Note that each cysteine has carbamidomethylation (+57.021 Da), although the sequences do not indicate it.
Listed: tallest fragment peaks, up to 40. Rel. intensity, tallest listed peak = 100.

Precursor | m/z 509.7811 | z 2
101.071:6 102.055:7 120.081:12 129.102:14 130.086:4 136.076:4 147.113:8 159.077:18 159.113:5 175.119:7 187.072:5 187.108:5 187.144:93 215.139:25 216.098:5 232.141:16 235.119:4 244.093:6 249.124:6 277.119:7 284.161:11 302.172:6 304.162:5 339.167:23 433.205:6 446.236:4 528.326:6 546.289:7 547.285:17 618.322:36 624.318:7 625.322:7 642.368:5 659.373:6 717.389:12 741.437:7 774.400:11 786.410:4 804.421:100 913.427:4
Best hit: TISVATVDGR
Estimated probability: 0.99
Modifications: none; Theoretical neutral mass: 1017.5455 Da; Backbone bonds with an ion: 7 of 9; Order taken from the database: T1-I2, V7-D8
Fragment ions: {"y(8)": 804.421, "a(2)": 187.144, "y(6)": 618.322, "b(2)": 215.139, "y(5)": 547.285, "y(2)": 232.141, "y(7)": 717.389, "b(3)-H2O": 284.161, "y(1)": 175.119, "b(3)": 302.172, "SV-CO internal": 159.113, "SV internal": 187.108, "y(8)-H2O": 786.410, "y(4)": 446.236}

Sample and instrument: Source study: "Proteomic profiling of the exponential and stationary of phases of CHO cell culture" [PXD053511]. Derived from Cricetulus griseus. A non-antibody-producing CHO-K1GS cell line was grown in shake flasks to compare the proteome of exponential and stationary growth phases. Cells were harvested at 96 h (exponential, n = 4 flasks) and at 168 h (stationary, n = 4 flasks) after seeding. The sample: strain: CHO-K1GS (non-antibody producing); material: cell pellet; medium: CD FortiCHO with 4 mM L-glutamine; treatment: cycloheximide before harvest; dose: 100 µg/ml for 5 min; time: 96 h (exponential phase). enzyme=trypsin. Precursors were fragmented using HCD; instrument: Orbitrap Eclipse.